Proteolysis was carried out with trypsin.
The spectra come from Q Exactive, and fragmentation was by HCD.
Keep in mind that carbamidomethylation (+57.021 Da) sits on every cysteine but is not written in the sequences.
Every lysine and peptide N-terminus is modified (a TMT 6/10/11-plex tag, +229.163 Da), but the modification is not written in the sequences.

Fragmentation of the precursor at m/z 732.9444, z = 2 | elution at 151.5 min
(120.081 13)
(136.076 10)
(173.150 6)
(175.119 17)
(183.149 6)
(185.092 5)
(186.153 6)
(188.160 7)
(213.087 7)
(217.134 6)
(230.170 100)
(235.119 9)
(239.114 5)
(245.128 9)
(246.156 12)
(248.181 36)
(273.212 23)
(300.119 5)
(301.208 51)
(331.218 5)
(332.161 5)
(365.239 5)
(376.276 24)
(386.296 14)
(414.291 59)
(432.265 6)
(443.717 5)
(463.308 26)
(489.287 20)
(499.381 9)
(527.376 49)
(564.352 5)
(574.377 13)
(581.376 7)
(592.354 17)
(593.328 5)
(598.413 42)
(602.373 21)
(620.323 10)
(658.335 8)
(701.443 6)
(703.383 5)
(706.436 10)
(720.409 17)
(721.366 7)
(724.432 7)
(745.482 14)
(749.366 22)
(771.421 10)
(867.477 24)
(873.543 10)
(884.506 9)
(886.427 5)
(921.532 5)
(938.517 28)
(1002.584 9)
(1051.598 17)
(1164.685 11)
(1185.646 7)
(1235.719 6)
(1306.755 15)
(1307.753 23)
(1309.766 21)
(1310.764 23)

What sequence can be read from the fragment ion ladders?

Precursor m/z 732.9444 at 2+ works out to 1463.874 Da neutral mass.

The y series goes from the C-terminus, and its starting value is water plus a proton (19.018):
y1 376.276: +357.258 = K(+229.16)
y2 463.308: +87.032 = S
y3 592.354: +129.046 = E
y4 720.409: +128.055 = Q
y5 867.477: +147.068 = F
y6 938.517: +71.040 = A
y7 1051.598: +113.081 = L/I
y8 1164.685: +113.087 = L/I
Last y ion to whole peptide (MH+): 300.20 = A with the terminal +229.16

b ladder as read from the N-terminus, with a proton (1.007) as the base:
b1 301.208: +300.201 = A with the terminal +229.16
b2 414.291: +113.083 = L/I
b3 527.376: +113.085 = L/I
b4 598.413: +71.037 = A
b5 745.482: +147.069 = F
b6 873.543: +128.061 = Q
b7 1002.584: +129.041 = E
Spacing between the final b ion and MH+ minus water: 444.29 = perhaps K(+229.16) + S (order unknown)

Peptide match ALLAFQESK; calc. mass 1463.875 Da. Caveat: nothing in these steps tells L from I.

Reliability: 0.99
Annotated peaks:
| m/z | ion |
|---|---|
| 230.170 | intact tag |
| 414.291 | b2 |
| 301.208 | b1 |
| 527.376 | b3 |
| 598.413 | b4 |
| 938.517 | y6 |
| 463.308 | y2 |
| 376.276 | y1 |
| 867.477 | y5 |
| 273.212 | a1 |
| 592.354 | y3 |
| 1051.598 | y7 |
| 720.409 | y4 |
| 386.296 | a2 |
| 745.482 | b5 |
| 120.081 | imm. F |
| 1164.685 | y8 |
| 873.543 | b6 |
| 1002.584 | b7 |
| 499.381 | a3 |
| 724.432 | parent-NH3++ |
| 703.383 | y4-NH3 |